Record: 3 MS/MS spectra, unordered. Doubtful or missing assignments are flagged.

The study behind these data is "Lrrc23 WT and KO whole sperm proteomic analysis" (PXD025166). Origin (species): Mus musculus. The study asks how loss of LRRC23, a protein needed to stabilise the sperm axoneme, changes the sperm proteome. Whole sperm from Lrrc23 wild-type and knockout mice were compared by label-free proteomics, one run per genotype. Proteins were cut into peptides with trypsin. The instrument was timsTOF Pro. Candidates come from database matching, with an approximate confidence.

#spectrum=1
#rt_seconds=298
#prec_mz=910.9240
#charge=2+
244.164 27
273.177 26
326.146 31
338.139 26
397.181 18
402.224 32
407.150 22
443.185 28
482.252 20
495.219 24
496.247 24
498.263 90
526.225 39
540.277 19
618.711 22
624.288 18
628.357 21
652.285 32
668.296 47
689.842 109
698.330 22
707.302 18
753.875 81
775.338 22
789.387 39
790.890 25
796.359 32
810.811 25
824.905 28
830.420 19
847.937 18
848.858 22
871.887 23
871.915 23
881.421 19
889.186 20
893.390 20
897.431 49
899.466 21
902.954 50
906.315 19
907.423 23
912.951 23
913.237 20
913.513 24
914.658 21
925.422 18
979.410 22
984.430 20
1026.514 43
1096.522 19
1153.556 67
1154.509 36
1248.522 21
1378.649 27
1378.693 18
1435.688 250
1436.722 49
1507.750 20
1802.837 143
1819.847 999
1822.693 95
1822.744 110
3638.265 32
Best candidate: GDAAAGPGAGAGAGAAAEPEPR
Confidence: 90%
Peak annotations:
443.185 b(6)
498.263 y(4)
668.296 b(9)
689.842 y(16)++
707.302 b(10)-H2O
753.875 y(18)++
789.387 y(19)++
796.359 b(11)
824.905 y(20)++
897.431 y(9)
1096.522 y(12)
1153.556 y(13)
1378.693 y(16)
1435.688 y(17)

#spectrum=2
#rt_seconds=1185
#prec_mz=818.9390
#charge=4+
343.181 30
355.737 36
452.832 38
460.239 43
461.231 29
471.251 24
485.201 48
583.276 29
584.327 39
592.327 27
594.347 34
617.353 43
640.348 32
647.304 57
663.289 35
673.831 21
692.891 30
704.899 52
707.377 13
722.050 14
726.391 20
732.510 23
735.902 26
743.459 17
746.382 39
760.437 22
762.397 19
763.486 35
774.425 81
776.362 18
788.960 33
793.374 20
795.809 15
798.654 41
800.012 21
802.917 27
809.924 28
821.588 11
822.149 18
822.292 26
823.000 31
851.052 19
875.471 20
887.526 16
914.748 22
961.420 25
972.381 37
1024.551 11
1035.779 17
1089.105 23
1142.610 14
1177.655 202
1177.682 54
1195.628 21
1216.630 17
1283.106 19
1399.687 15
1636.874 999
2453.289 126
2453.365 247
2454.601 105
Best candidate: KDFQM(ox)DVFKILAAILHLGNVQVTTVGNER
Confidence: 45%
Peak annotations:
762.397 b(13)++
809.924 b(14)-H2O++
875.471 y(8)
1216.630 y(11)
1636.874 b(14)

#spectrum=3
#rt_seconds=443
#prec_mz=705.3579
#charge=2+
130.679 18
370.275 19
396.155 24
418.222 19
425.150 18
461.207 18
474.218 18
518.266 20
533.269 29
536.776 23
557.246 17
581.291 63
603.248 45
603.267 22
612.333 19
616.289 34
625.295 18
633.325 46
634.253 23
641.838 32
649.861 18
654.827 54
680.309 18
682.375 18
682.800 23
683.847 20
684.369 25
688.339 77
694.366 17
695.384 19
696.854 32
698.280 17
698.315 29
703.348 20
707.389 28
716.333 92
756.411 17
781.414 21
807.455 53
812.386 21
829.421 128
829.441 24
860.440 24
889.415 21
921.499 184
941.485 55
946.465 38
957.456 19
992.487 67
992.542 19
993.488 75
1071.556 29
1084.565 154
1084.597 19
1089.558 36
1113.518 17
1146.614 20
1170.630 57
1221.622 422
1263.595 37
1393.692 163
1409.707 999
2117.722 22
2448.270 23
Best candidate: TSHYNILYAAEK
Confidence: 99%
Peak annotations:
418.222 y(4)
581.291 y(5)
603.248 b(5)
654.827 y(11)++
688.339 a(6)
694.366 y(6)
698.315 b(6)-H2O
716.333 b(6)
807.455 y(7)
812.386 b(7)-NH3
829.421 b(7)
921.499 y(8)
992.487 b(8)
993.488 b(8) iso1
1084.565 y(9)
1221.622 y(10)
1263.595 b(11)
1409.707 precursor